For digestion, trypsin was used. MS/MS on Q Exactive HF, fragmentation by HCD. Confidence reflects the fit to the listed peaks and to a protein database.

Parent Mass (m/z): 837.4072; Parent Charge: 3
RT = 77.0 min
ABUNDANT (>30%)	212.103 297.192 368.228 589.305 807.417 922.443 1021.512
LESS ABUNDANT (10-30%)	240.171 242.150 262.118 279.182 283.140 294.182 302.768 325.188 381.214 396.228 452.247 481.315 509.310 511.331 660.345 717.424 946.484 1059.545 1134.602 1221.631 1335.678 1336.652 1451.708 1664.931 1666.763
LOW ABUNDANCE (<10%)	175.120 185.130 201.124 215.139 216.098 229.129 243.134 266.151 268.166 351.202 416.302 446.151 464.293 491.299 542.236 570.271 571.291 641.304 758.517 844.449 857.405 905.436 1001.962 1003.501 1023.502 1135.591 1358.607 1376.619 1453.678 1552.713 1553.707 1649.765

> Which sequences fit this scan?
GPGIALGMFNTDDSIVDFAHASFK
P(correct): 0.99
Runners-up: none found

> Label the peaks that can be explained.
int. IA at 185.130, int. SI at 201.124, b3 at 212.103, int. NT at 216.098, int. GIA at 242.150, int. FN at 262.118, int. PGI at 268.166, y2 at 294.182, a4 at 297.192, b4 at 325.188, a5 at 368.228, y3 at 381.214, b5 at 396.228, int. NTDD at 446.151, y4 at 452.247, a6 at 481.315, b6-18 at 491.299, b6 at 509.310, y5-18 at 571.291, y5 at 589.305, y6 at 660.345, y7 at 807.417, b9 at 844.449, y8 at 922.443, y9-18 at 1003.501, y9 at 1021.512, b11 at 1059.545, y10 at 1134.602, y11 at 1221.631, y12 at 1336.652, b14-18 at 1358.607, b14 at 1376.619, y13 at 1451.708, y14 at 1552.713, y14 13C at 1553.707, y15-17 at 1649.765, y15 at 1666.763